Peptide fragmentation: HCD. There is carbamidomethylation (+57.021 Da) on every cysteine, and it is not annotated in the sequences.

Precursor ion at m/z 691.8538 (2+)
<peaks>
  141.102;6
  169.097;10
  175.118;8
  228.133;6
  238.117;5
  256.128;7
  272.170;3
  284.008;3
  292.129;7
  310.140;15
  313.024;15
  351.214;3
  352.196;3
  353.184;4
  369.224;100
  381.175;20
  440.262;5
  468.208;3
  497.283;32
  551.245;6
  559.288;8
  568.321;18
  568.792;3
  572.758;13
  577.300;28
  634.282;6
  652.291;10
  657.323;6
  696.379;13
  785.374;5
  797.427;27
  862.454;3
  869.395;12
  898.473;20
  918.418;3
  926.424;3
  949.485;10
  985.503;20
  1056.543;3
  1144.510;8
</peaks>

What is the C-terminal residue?
R, arginine.

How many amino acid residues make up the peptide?
Residues: 14.

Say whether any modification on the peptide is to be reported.
No.

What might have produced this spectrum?
QTPASTTQAGAPPR [99%]

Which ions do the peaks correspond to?
369.224 y(3), 497.283 y(5), 577.300 y(12)²⁺, 797.427 y(8), 985.503 y(10), 898.473 y(9), 381.175 b(4)-NH3, 568.321 y(6), 310.140 b(3)-NH3, 696.379 y(7), 869.395 b(9)-NH3, 169.097 internal PA, 175.118 y(1), 256.128 internal PAS, 141.102 internal PA-CO, 440.262 y(4), 238.117 internal PAS-H2O, 468.208 b(5)-NH3, 352.196 y(3)-NH3, 568.792 y(12)-NH3²⁺, 272.170 y(2), 926.424 b(10)-NH3, 1056.543 y(11), 351.214 y(3)-H2O

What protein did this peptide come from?
Calpastatin (CAST, P20810), residues 545 to 558.

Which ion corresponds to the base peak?
At m/z 369.224 the ion is y(3), which denotes the last 3 residues (PPR), charge 1+.

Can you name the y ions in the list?
y1, y2, y3, y4, y5, y6, y7, y8, y9, y10, y11 and y12.